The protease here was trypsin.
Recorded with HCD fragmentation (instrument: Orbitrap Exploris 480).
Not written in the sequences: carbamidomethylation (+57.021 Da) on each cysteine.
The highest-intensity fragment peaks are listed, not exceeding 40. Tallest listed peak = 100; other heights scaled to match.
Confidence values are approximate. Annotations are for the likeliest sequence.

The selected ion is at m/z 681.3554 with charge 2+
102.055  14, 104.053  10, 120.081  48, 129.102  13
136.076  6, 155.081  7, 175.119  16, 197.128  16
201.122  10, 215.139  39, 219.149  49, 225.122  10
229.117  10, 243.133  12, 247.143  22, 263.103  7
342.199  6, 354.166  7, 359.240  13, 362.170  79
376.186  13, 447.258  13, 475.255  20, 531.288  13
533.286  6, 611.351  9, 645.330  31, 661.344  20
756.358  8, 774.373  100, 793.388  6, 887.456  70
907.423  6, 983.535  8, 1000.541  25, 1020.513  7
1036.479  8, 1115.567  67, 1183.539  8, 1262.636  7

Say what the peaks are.
* 102.055 = imm(E)
* 120.081 = imm(F)
* 175.119 = y1
* 201.122 = DL-28 internal
* 215.139 = IE-28 internal
* 219.149 = a2
* 225.122 = IE-18 internal
* 229.117 = DL internal
* 243.133 = IE internal
* 247.143 = b2
* 263.103 = FD internal
* 342.199 = DLI internal
* 359.240 = y3
* 362.170 = b3
* 376.186 = FDL internal
* 447.258 = a4
* 475.255 = b4
* 531.288 = y5
* 645.330 = y6
* 756.358 = y7-18
* 774.373 = y7
* 887.456 = y8
* 1000.541 = y9
* 1115.567 = y10
* 1262.636 = y11

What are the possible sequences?
VFDLIENGDALR
Confidence in the match: 99%